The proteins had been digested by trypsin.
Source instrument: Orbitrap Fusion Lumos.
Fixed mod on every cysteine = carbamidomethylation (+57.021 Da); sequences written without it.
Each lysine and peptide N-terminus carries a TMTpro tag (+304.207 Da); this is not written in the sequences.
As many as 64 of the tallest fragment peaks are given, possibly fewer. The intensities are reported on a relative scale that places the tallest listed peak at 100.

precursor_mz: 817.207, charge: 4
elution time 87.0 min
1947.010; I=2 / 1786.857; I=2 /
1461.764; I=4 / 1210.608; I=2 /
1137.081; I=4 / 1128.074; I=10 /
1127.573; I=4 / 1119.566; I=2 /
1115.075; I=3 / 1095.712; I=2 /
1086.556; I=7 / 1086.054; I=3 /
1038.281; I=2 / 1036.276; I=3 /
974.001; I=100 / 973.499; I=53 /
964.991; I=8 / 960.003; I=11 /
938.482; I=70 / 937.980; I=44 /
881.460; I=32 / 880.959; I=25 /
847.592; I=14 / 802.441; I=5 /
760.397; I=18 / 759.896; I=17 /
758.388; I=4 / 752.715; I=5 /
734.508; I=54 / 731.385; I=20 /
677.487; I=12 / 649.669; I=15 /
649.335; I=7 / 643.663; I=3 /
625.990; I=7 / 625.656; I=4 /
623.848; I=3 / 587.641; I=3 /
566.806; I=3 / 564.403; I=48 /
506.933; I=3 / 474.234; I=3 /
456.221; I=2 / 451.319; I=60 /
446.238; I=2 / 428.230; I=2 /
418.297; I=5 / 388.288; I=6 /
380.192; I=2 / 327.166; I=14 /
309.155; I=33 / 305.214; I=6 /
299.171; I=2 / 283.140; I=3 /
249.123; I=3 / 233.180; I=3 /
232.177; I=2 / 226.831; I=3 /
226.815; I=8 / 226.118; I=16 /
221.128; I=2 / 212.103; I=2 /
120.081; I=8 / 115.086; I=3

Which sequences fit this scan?
IHYREEITDGLENAPQTFIGLLK
Chance of being right: 0.99
Other contenders: none close

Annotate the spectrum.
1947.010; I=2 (none) / 1786.857; I=2 (none) /
1461.764; I=4 (b9+) / 1210.608; I=2 (none) /
1137.081; I=4 (none) / 1128.074; I=10 (b17-NH3++) /
1127.573; I=4 (b17-H2O++) / 1119.566; I=2 (none) /
1115.075; I=3 (none) / 1095.712; I=2 (y7+) /
1086.556; I=7 (b16++ iso1) / 1086.054; I=3 (b16++) /
1038.281; I=2 (none) / 1036.276; I=3 (none) /
974.001; I=100 (b14++ iso1) / 973.499; I=53 (b14++) /
964.991; I=8 (b14-NH3++) / 960.003; I=11 (none) /
938.482; I=70 (b13++ iso1) / 937.980; I=44 (b13++) /
881.460; I=32 (b12++ iso1) / 880.959; I=25 (b12++) /
847.592; I=14 (y5+) / 802.441; I=5 (none) /
760.397; I=18 (b10++ iso1) / 759.896; I=17 (b10++) /
758.388; I=4 (none) / 752.715; I=5 (none) /
734.508; I=54 (y4+) / 731.385; I=20 (b9++) /
677.487; I=12 (y3+) / 649.669; I=15 (b14+++ iso1) /
649.335; I=7 (b14+++) / 643.663; I=3 (none) /
625.990; I=7 (b13+++ iso1) / 625.656; I=4 (b13+++) /
623.848; I=3 (none) / 587.641; I=3 (b12+++) /
566.806; I=3 (b6++) / 564.403; I=48 (y2+) /
506.933; I=3 (b10+++) / 474.234; I=3 (PQTF internal) /
456.221; I=2 (none) / 451.319; I=60 (y1+) /
446.238; I=2 (none) / 428.230; I=2 (none) /
418.297; I=5 (b1+) / 388.288; I=6 (none) /
380.192; I=2 (none) / 327.166; I=14 (PQT internal) /
309.155; I=33 (PQT-H2O internal) / 305.214; I=6 (cleaved tag) /
299.171; I=2 (none) / 283.140; I=3 (NAP internal) /
249.123; I=3 (TF internal) / 233.180; I=3 (none) /
232.177; I=2 (none) / 226.831; I=3 (none) /
226.815; I=8 (none) / 226.118; I=16 (PQ internal) /
221.128; I=2 (TF-CO internal) / 212.103; I=2 (none) /
120.081; I=8 (immonium F) / 115.086; I=3 (none)

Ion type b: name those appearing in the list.
b1, b6, b9, b10, b12, b13, b14 and b16.

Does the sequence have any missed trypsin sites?
1, on the C-terminal side of R4.

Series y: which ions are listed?
y1, y2, y3, y4, y5 and y7.

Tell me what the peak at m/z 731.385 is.
The signal at m/z 731.385 corresponds to b9++, namely the first 9 residues (IHYREEITD), charge 2+.